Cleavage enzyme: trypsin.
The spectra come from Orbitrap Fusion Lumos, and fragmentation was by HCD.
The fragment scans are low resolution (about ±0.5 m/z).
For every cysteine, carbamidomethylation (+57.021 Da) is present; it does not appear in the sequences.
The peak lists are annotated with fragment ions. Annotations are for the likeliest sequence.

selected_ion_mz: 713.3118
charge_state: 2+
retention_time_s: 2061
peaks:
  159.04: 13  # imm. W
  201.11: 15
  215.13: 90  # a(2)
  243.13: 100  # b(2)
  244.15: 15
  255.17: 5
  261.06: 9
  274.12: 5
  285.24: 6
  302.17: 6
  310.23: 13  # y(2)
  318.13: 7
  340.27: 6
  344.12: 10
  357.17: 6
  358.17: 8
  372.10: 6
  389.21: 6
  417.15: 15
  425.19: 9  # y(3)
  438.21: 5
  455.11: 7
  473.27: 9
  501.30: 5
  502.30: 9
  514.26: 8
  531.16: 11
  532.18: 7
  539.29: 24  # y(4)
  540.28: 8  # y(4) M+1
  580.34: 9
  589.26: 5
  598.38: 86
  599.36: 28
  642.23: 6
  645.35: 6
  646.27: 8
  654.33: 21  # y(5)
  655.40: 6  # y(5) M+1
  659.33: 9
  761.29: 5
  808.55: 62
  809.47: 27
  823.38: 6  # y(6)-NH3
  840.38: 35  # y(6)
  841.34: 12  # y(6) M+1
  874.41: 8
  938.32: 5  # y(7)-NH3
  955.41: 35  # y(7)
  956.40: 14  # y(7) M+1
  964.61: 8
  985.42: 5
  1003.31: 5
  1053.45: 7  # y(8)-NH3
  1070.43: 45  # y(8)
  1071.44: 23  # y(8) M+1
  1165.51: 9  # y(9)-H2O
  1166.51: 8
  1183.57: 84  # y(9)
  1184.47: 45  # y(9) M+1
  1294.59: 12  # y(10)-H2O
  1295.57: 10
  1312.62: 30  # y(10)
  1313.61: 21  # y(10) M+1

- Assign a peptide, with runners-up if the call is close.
  IELDDWDNDKY
Match confidence: confident
Next best: -

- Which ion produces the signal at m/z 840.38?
  The ion y(6) accounts for m/z 840.38: the last 6 residues (WDNDKY), charge 1+.

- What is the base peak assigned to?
  At m/z 243.13 the ion is b(2), which denotes the first 2 residues (IE), charge 1+.

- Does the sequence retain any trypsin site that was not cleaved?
  Missed after K10; count 1.

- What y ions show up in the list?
  y2, y3, y4, y5, y6, y7, y8, y9 and y10.